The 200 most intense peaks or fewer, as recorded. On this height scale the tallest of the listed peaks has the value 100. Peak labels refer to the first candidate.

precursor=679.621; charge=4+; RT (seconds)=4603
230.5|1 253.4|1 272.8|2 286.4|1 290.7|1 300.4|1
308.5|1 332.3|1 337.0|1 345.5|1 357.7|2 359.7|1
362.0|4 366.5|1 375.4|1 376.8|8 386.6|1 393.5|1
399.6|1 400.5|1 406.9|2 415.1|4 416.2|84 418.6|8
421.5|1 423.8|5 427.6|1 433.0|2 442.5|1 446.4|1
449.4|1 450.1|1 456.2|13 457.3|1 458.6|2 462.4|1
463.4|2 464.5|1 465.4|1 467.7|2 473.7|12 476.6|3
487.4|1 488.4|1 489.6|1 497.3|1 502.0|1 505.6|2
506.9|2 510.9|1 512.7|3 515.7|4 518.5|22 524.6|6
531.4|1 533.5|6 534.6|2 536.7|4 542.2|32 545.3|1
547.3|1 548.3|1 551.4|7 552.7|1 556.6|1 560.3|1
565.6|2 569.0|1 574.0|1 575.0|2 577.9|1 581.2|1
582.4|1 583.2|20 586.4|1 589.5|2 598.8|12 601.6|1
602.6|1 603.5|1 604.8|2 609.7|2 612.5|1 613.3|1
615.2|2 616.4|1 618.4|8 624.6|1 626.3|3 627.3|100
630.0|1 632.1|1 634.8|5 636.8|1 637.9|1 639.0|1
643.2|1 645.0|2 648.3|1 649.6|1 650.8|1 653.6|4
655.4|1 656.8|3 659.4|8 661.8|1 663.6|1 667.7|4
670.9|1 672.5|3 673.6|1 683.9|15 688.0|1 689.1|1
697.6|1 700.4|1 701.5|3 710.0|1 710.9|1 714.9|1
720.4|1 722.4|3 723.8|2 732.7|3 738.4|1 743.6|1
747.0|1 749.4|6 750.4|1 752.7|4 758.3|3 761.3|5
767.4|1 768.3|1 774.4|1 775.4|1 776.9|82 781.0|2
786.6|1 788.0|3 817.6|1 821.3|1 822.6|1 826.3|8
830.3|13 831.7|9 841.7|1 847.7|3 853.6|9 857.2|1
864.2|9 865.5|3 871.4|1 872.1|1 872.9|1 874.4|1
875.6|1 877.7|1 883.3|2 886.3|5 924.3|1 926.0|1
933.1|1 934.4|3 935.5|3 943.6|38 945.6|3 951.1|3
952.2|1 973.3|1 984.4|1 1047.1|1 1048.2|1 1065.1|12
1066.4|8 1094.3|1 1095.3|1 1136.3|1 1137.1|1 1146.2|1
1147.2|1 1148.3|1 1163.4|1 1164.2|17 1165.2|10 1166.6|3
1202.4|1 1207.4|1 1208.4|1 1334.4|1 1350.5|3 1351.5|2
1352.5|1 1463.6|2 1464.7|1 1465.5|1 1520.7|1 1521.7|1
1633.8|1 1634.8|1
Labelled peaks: {"416.2": "y3^2", "473.7": "y4^2", "542.2": "y5^2", "598.8": "y6^2", "627.3": "y7^2", "776.9": "y9^2", "830.3": "y3", "864.2": "b6", "943.6": "b15^2", "951.1": "b7", "952.2": "b7+i", "1065.1": "b8", "1164.2": "b9", "1165.2": "b9+i", "1350.5": "b10", "1351.5": "b10+i"}
ID: (tmt)-ESSTDDSNVWIGLHDPK(tmt)K(tmt)
P(correct): 99%
Elemental formula: C111[13C]12H194N27[15N]3O38
Calculated monoisotopic mass: 2714.4484 Da
Backbone bonds with an ion: 10 of 17
Taxon: Homo sapiens
Precursor neutral mass: 2714.455 Da

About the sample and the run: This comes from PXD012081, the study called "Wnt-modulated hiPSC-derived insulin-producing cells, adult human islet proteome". Sampled organism(s): Homo sapiens. Conditions of this sample: run type: fraction series; material: hiPSC-derived pancreatic endocrine cells and adult pancreatic islets (mixed in TMT pool); extract: basic pH reversed-phase peptide fraction. For digestion, trypsin was used. Acquisition details: instrument Orbitrap Fusion, fragmentation CID. Fragments were measured at unit resolution, so match them within 0.5 m/z.